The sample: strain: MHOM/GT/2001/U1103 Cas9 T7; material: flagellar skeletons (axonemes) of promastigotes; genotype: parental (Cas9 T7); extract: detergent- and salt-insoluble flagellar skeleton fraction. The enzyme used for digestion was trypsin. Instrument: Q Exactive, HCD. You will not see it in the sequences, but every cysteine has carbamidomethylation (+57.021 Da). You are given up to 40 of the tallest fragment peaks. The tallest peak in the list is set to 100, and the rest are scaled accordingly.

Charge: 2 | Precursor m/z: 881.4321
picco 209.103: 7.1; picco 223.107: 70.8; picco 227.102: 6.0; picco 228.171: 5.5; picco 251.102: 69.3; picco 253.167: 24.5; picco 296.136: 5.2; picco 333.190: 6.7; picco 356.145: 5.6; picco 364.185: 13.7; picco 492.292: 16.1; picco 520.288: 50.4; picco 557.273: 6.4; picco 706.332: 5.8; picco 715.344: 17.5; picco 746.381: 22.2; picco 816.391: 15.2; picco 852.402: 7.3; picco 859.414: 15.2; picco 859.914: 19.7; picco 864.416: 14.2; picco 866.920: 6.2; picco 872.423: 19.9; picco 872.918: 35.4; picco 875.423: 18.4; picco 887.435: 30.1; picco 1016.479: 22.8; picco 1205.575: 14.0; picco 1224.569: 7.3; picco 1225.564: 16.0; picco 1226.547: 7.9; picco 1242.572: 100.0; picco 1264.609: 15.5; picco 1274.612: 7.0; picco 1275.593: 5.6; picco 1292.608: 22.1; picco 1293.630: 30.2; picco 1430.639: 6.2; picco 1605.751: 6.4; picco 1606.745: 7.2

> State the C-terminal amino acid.
Arginine, R.

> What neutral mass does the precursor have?
Applying (m/z − 1.00728) × 2 yields 1760.850 Da.

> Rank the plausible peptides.
1. SYLRPEEATGTSHASR, 0.99

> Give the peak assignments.
209.10 [HA internal], 223.11 [a(2)], 227.10 [PE internal], 251.10 [b(2)], 296.14 [SHA internal], 333.19 [y(3)], 356.15 [PEE internal], 364.19 [b(3)], 492.29 [a(4)], 520.29 [b(4)], 557.27 [y(5)], 706.33 [b(13)-18^2], 715.34 [y(7)], 746.38 [b(6)], 816.39 [y(8)], 872.42 [prec-18^2], 872.92 [prec-17^2], 875.42 [b(7)], 887.44 [y(9)], 1016.48 [y(10)], 1205.58 [b(11)], 1224.57 [y(12)-18], 1242.57 [y(12)], 1264.61 [a(12)], 1274.61 [b(12)-18], 1275.59 [b(12)-17], 1292.61 [b(12)]